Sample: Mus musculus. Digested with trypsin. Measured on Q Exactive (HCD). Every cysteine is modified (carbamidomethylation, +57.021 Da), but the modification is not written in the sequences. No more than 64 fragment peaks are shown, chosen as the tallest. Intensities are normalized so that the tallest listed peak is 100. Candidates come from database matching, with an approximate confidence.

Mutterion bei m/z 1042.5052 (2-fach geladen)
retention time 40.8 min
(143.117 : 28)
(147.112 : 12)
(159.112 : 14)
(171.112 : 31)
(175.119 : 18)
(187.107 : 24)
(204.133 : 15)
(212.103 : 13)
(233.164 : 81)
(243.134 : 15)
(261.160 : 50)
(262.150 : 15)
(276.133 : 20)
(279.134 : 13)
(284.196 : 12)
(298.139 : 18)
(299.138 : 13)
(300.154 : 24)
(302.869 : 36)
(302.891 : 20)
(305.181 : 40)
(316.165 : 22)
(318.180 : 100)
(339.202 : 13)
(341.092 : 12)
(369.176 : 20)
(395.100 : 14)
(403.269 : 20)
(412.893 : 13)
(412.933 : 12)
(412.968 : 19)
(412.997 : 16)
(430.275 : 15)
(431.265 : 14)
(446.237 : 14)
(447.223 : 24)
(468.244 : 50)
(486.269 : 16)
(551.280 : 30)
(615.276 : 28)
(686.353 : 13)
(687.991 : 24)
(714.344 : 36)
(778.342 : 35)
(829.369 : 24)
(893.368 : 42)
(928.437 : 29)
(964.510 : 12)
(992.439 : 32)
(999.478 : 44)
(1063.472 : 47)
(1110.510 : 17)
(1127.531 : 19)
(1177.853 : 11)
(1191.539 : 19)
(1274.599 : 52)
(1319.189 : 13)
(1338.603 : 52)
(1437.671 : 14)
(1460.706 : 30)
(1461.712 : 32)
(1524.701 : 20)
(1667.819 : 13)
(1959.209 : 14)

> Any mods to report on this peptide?
Yes, the peptide is modified: oxidation on M14.

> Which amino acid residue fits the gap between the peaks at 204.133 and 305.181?
The spacing of 101.048 matches threonine (T), whose residue mass is 101.048.

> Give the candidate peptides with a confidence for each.
1. FIGLESVFQAVDYM(+15.99)YTGK, 99%

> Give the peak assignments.
143.117,internal IG-CO
147.112,y1+
171.112,internal IG
187.107,y2-NH3+
204.133,y2+
233.164,a2+
243.134,internal LE
261.160,b2+
276.133,internal FQ
284.196,internal IGL
300.154,internal GLE
305.181,y3+
318.180,b3+
403.269,a4+
431.265,b4+
446.237,internal VFQA
468.244,y4+
551.280,y5-CH4SO+
615.276,y5+
714.344,y6-CH4SO+
778.342,y6+
829.369,y7-CH4SO+
893.368,y7+
928.437,y8-CH4SO+
992.439,y8+
999.478,y9-CH4SO+
1063.472,y9+
1127.531,y10-CH4SO+
1191.539,y10+
1274.599,y11-CH4SO+
1338.603,y11+
1437.671,y12+
1460.706,y13-CH4SO+
1461.712,y13-CH4SO+ iso1
1524.701,y13+

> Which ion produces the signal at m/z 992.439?
The identity of the m/z 992.439 peak is y8+: the last 8 residues (VDYMYTGK), charge 1+.

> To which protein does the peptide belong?
Prostaglandin reductase-3 (Ptgr3, Q8BGC4), residues 343 to 360.

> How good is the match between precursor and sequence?
The theoretical value, m/z 1042.5059, yields a relative error of -0.7 ppm.

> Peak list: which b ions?
b2, b3 and b4.